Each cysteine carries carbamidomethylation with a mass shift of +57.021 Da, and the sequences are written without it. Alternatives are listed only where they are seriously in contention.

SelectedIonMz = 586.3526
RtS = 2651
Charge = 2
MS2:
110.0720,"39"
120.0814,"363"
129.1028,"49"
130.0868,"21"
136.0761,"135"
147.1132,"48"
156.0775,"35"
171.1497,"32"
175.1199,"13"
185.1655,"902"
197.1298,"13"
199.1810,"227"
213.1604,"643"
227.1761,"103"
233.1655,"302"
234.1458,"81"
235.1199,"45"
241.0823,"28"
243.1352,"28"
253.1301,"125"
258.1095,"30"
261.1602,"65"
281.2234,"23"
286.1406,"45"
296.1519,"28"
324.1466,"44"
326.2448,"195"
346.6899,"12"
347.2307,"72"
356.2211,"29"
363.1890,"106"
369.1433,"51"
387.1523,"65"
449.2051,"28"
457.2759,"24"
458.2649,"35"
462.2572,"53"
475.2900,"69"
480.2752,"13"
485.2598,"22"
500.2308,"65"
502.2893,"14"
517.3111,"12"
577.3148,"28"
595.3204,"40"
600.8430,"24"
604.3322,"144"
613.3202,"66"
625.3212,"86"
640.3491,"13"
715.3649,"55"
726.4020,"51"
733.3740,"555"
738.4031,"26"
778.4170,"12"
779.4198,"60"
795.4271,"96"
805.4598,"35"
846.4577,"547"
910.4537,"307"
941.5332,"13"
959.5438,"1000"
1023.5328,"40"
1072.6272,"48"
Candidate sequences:
1. VILIQ[+0.9840]EQLSK [99%]
Share of listed intensity explained: 67% | Backbone bonds with an ion: 9 of 9 | Residues whose order the peaks leave open: none
Ion assignments: 959.5438 [y8] | 185.1655 [a2] | 213.1604 [b2] | 733.3740 [y6] | 846.4577 [y7] | 199.1810 [internal-IL-CO] | 326.2448 [b3] | 604.3322 [y5] | 227.1761 [internal-IL] | 234.1458 [y2] | 347.2307 [y3] | 475.2900 [y4] | 387.1523 [internal-Q[+0.9840]EQ] | 715.3649 [y6-H2O] | 369.1433 [internal-Q[+0.9840]EQ-H2O] | 129.1028 [y1-H2O] | 1072.6272 [y9] | 147.1132 [y1] | 458.2649 [y4-NH3] | 258.1095 [internal-EQ] | 356.2211 [internal-LIQ[+0.9840]] | 243.1352 [internal-IQ[+0.9840]] | 457.2759 [y4-H2O] | 485.2598 [internal-LIQ[+0.9840]E] | 130.0868 [y1-NH3] | 480.2752 [y8++] | 941.5332 [y8-H2O]

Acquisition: Organism(s): Homo sapiens. The proteins were cleaved with trypsin. Fragmentation mode: HCD.